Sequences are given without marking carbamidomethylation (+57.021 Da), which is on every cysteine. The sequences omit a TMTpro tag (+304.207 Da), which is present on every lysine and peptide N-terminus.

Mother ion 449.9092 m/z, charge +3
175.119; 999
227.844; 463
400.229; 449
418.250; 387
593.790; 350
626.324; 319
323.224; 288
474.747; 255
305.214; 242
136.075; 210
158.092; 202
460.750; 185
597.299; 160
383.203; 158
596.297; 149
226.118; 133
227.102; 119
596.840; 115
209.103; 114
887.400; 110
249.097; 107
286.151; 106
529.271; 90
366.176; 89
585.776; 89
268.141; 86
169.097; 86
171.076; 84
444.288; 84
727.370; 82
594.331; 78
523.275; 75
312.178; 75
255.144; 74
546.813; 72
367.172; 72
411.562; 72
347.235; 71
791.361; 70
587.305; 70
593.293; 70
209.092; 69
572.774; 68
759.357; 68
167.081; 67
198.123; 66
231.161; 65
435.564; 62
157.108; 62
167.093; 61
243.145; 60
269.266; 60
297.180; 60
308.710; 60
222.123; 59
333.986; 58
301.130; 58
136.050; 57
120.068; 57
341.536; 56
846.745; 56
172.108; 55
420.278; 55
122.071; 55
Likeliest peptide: RCTPEPQR
How sure: very high, 99%
Also possible: nothing close
PTMs: only the fixed ones
Chemical formula: C49[13C]7H95N17[15N]2O17S
Share of listed intensity explained: 39%
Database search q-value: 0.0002
Organism: Homo sapiens
Residues whose order the peaks leave open: none
Peaks accounted for:
y1-H2O 157.108
y1-NH3 158.092
y1 175.119
b1++ 231.161
y2-NH3 286.151
cleaved tag 305.214
y3-NH3 383.203
y3 400.229
b5++ 474.747
b6++ 523.275
y4 529.271
b7++ 587.305
y5 626.324
y6 727.370
y7 887.400

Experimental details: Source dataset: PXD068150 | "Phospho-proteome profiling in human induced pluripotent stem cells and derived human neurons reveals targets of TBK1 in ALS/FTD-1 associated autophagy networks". Organism(s): Homo sapiens. The protein sample was treated with trypsin for digestion. Fragmented by HCD.